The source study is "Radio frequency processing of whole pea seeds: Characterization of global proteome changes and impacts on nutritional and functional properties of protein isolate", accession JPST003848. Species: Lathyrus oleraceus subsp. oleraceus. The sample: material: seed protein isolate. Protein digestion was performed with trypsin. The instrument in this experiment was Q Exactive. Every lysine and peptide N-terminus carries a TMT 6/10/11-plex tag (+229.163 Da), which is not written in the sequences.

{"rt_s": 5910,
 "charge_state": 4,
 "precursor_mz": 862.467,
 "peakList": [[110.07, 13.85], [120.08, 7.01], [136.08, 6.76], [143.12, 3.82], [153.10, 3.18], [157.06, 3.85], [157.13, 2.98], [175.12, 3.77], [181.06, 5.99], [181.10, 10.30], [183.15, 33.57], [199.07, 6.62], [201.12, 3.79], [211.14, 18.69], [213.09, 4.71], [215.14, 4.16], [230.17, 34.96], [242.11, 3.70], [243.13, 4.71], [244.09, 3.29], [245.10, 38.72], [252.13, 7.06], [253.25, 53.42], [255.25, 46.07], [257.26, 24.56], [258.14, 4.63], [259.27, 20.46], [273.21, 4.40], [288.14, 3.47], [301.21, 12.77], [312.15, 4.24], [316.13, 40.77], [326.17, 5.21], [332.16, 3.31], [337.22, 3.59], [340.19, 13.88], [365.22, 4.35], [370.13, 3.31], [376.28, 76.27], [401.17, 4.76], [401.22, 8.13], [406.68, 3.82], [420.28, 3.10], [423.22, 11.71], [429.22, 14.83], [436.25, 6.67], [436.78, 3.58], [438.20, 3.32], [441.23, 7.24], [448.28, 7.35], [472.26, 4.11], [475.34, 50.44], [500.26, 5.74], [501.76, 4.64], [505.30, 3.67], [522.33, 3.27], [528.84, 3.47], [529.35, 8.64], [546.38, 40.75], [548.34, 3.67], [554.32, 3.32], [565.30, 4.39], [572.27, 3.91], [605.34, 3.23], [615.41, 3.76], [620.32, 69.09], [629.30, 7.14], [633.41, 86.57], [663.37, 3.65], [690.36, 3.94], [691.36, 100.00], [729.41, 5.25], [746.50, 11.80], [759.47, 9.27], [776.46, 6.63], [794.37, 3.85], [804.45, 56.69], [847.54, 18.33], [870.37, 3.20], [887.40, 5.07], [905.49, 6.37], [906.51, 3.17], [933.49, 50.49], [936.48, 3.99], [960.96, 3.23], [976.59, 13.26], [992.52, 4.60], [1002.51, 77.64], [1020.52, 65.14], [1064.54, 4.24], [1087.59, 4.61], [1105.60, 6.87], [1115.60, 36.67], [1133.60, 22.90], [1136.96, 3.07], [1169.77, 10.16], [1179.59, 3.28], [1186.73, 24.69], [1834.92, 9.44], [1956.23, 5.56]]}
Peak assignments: imm F (120.08), internal IP-CO (183.15), internal SI (201.12), internal IP (211.14), internal TL (215.14), whole tag (230.17), internal LE (243.13), internal EN (244.09), internal PM(ox) (245.10), internal SGL (258.14), a1 (273.21), b1 (301.21), internal PM(ox)A (316.13), internal M(ox)AL (332.16), internal PIE (340.19), y1 (376.28), a2 (420.28), internal IPM(ox)A (429.22), internal PIET (441.23), b2 (448.28), y2 (475.34), internal PM(ox)ALA (500.26), b3 (505.30), y3 (546.38), internal PIETL (554.32), y4-H2O (615.41), b4 (620.32), internal PM(ox)ALAE (629.30), y4 (633.41), a5 (663.37), b5 (691.36), y5 (746.50), a6 (776.46), b6 (804.45), y6 (847.54), a7 (905.49), b7 (933.49), y7 (976.59), b8-H2O (1002.51), b8 (1020.52), a9 (1105.60), b9-H2O (1115.60), b9 (1133.60), y9 (1186.73)
Potential peptides:
* AFGDALESIPM(ox)ALAENSGLQPIETLSAVK (99%)
PTMs: oxidation on M11 | Matched intensity: 73% | Cleavages seen: 17 of 28 | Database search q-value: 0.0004 | Observed mass: 3445.839 Da | Order not shown by the fragments: P10-Q20, P21-I22